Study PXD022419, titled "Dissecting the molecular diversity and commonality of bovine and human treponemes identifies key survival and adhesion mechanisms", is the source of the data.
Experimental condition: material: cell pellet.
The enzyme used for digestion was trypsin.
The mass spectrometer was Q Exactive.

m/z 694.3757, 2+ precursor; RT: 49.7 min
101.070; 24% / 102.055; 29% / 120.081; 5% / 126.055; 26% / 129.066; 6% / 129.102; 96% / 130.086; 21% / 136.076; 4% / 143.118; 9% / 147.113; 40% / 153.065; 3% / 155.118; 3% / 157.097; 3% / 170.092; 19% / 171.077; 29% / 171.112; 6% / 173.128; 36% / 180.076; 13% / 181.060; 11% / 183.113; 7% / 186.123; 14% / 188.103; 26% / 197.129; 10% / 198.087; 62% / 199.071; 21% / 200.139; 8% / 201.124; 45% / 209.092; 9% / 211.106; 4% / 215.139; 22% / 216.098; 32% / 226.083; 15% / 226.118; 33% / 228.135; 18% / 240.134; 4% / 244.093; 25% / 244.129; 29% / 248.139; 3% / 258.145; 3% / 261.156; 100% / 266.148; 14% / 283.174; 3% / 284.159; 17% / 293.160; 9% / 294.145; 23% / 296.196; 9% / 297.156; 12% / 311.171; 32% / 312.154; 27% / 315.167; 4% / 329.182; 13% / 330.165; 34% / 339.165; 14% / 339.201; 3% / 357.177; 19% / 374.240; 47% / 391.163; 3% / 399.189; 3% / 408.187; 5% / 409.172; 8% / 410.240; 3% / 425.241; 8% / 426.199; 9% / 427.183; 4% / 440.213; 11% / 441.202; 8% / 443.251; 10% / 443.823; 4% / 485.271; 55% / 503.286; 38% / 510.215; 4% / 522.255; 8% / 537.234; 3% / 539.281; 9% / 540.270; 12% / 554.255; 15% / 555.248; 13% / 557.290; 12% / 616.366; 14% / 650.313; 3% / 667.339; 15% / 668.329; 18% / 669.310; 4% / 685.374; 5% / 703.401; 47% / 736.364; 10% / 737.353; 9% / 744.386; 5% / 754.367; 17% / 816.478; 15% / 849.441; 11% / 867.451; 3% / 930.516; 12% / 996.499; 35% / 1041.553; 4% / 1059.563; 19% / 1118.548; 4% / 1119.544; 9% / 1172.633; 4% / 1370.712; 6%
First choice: QSIENLSIEINK
Conf.: confident
Modifications: none
Theoretical neutral mass: 1386.7355 Da
Explained intensity: 71%
Backbone bonds with an ion: 10 of 11
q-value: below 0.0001
Observed mass: 1386.737 Da
Residues whose order the peaks leave open: Q1-S2
Interpreted peaks:
y1: 147.113
y2: 261.156
y3: 374.240
y4: 503.286
y5: 616.366
y6: 703.401
y7: 816.478
y8: 930.516
y9: 1059.563
b2: 216.098
b3: 329.182
y1-H2O: 129.102
y1-NH3: 130.086
y2-NH3: 244.129
y4-H2O: 485.271
y9-H2O: 1041.553
b2-H2O: 198.087
b2-NH3: 199.071
b3-H2O: 311.171
b3-NH3: 312.154
b4-H2O: 440.213
b4-NH3: 441.202
b5-H2O: 554.255
b5-NH3: 555.248
b6-H2O: 667.339
b6-NH3: 668.329
b7-H2O: 754.367
b8-H2O: 867.451
b9-H2O: 996.499
a1: 101.070
a2: 188.103
precursor-H2O^2+: 685.374
int SI-CO: 173.128
int SI-H2O: 183.113
int NL-CO: 200.139
int SI: 201.124
int EN-H2O: 226.083
int NL: 228.135
int EN: 244.093
int NLS-H2O: 297.156
int NLS: 315.167
int SIE: 330.165
int IEN-H2O: 339.165
int IEN: 357.177
int LSIE: 443.251
imm. E: 102.055